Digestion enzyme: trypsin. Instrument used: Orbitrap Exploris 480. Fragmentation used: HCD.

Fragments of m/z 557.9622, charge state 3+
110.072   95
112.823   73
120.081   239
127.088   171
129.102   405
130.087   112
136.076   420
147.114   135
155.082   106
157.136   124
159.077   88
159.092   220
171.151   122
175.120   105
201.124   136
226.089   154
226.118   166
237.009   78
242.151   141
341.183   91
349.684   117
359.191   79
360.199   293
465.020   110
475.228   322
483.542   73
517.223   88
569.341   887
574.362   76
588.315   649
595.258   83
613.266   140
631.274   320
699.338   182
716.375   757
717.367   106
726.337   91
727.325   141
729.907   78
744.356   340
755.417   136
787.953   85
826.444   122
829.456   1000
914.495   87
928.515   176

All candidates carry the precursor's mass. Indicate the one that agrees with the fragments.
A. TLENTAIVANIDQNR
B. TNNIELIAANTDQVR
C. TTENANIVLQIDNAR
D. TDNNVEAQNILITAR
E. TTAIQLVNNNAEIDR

C, i.e. TTENANIVLQIDNAR. Matched ions (b and y): 1 for A, 1 for B, 10 for C, 1 for D and 1 for E.

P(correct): 0.99
Annotated peaks: 175.12 (y1), 242.15 (internal-LQ), 349.68 (y6-H2O^2), 360.20 (y3), 475.23 (y4), 517.22 (b5), 588.32 (y5), 613.27 (b6-H2O), 631.27 (b6), 699.34 (y6-NH3), 716.38 (y6), 726.34 (b7-H2O), 727.33 (b7-NH3), 744.36 (b7), 829.46 (y7), 928.52 (y8)